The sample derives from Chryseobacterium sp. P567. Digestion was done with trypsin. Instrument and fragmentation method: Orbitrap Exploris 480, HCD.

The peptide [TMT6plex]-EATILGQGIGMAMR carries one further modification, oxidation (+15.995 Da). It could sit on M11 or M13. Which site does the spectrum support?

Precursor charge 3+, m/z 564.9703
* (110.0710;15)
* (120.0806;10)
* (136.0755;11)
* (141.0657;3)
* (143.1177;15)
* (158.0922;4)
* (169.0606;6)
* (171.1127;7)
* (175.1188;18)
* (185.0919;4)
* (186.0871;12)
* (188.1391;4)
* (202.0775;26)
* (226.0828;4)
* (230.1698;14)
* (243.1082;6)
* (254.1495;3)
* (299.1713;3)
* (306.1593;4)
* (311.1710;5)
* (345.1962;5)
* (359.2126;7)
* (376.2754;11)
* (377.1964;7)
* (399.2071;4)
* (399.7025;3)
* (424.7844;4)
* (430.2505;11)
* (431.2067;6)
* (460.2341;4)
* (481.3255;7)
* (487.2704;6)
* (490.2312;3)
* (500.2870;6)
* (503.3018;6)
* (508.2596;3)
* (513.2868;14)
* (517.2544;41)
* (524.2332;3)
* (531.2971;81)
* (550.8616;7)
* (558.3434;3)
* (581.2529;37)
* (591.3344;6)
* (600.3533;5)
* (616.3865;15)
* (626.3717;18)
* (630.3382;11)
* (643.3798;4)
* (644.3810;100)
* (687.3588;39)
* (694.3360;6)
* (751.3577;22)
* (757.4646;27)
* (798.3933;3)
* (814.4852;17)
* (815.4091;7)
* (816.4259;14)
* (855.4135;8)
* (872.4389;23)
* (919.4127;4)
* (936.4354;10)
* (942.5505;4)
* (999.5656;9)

[TMT6plex]-EATILGQGIGM[Oxidation]AMR, modified at M11. Modification at M11 explains y2 at 306.1593 and y3 at 377.1964; modification at M13 does not.

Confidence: very high
Explained peaks: {"b4": 644.3810, "b3": 531.2971, "y5-CH4SO": 517.2544, "y7-CH4SO": 687.3588, "y5": 581.2529, "b5": 757.4646, "y9-CH4SO": 872.4389, "y7": 751.3577, "b4-H2O": 626.3717, "y1": 175.1188, "b6": 814.4852, "a4": 616.3865, "LG-CO internal": 143.1177, "b3-H2O": 513.2868, "cleaved tag": 230.1698, "GQ internal": 186.0871, "y6-CH4SO": 630.3382, "b2": 430.2505, "y9": 936.4354, "b8": 999.5656, "y3": 377.1964, "b1": 359.2126, "LG internal": 171.1127, "y6": 694.3360, "GQG internal": 243.1082, "a3": 503.3018, "y9-NH3": 919.4127, "y4-CH4SO": 460.2341, "y2": 306.1593, "b7": 942.5505, "y1-NH3": 158.0922, "LGQ internal": 299.1713, "y4": 524.2332}